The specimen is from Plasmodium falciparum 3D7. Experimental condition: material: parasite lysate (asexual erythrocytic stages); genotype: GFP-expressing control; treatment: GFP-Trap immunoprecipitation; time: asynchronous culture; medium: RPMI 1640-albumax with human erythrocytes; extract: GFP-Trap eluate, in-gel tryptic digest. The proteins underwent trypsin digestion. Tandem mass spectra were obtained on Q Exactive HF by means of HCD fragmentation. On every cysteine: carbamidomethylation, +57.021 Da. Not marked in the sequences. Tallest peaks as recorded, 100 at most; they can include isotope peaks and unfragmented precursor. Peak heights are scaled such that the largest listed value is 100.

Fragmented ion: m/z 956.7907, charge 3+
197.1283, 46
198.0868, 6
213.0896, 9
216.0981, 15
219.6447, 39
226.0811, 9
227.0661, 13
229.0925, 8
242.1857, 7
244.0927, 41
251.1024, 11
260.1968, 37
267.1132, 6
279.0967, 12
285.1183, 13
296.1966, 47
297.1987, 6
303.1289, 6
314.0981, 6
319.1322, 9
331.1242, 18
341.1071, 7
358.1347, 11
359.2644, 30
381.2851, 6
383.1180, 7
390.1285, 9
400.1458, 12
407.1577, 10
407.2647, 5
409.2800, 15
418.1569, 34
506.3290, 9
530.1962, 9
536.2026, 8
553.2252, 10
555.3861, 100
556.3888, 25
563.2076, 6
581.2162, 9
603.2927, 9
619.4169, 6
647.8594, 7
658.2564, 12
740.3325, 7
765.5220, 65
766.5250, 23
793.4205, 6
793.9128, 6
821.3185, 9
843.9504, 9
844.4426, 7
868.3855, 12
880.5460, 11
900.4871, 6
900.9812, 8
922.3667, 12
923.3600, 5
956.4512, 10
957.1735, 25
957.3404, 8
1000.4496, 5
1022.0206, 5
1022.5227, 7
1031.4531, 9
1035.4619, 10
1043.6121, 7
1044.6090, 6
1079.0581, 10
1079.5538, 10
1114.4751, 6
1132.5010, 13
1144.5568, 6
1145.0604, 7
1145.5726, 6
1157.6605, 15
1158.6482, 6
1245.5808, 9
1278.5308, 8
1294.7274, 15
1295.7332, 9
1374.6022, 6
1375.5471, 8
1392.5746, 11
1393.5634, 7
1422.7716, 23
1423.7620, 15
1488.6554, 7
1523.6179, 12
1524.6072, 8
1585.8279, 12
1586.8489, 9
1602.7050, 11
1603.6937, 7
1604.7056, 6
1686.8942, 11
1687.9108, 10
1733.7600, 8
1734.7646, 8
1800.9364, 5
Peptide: SSQDYMNNELTYGAHNYDPIPVVLK
Probability correct: 95%
Not ruled out: none
PTMs: none
Calculated mass: 2867.3436 Da
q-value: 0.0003
Organism: Plasmodium falciparum
Order not fixed by the main ion series: S1-Q3, N8-E9, G13-A14, P19-I20, P21-V22, L24-K25
Fragment annotation: 555.3861 -> y5; 765.5220 -> y7; 296.1966 -> int(PVV); 197.1283 -> int(PV); 244.0927 -> int(QD); 260.1968 -> y2; 418.1569 -> b4; 359.2644 -> y3; 556.3888 -> y5 isotope; 1422.7716 -> y13; 766.5250 -> y7 isotope; 331.1242 -> int(SQD); 1157.6605 -> y10; 1294.7274 -> y11; 409.2800 -> int(IPVV); 216.0981 -> int(SQ); 285.1183 -> b3-H2O; 1585.8279 -> y14; 400.1458 -> b4-H2O; 279.0967 -> int(DY); 1686.8942 -> y15; 358.1347 -> int(NNE); 251.1024 -> int(DY-CO); 880.5460 -> y8; 1079.0581 -> y19(2+); 1687.9108 -> y15 isotope; 407.1577 -> int(QDY); 1079.5538 -> y19(2+) isotope; 553.2252 -> a5; 581.2162 -> b5; 506.3290 -> int(PIPVV); 1295.7332 -> y11 isotope; 530.1962 -> int(HNYD); 843.9504 -> y15(2+); 229.0925 -> int(NN); 900.9812 -> y16(2+) isotope; 242.1857 -> y2-H2O; 1145.0604 -> y20(2+) isotope; 1022.5227 -> y18(2+) isotope; 1043.6121 -> y9; 647.8594 -> y11(2+); 1144.5568 -> y20(2+); 198.0868 -> int(SQ-H2O); 297.1987 -> int(PVV) isotope; 1044.6090 -> y9 isotope; 303.1289 -> b3; 793.4205 -> y14(2+); 900.4871 -> y16(2+); 619.4169 -> int(PIPVVL); 563.2076 -> b5-H2O; 407.2647 -> int(PIPV); 1022.0206 -> y18(2+)